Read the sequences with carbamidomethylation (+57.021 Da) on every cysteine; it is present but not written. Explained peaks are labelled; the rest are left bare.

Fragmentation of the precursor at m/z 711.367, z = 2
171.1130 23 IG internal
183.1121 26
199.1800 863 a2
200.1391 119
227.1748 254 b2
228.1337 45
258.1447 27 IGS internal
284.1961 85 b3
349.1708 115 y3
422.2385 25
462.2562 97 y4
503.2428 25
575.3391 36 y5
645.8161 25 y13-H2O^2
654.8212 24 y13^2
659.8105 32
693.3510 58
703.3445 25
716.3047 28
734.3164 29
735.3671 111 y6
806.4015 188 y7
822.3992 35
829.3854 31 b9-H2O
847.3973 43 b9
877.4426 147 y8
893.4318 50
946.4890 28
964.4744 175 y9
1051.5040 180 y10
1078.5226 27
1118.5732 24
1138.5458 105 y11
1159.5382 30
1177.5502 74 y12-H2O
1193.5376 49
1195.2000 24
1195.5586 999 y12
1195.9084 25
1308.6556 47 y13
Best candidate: LIGSSSAACIISDK
ID confidence: 99%
Modifications: only the fixed ones
Stretches of unproven order: S12-K14

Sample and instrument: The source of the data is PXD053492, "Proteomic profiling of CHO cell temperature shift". Taxonomy: Cricetulus griseus. Conditions of this sample: strain: CHO-K1 (monoclonal antibody producing); material: cells; medium: SFM-II; treatment: temperature shift to 31 °C. Digestion protease: trypsin. Fragmentation by HCD; spectra measured on Orbitrap Eclipse.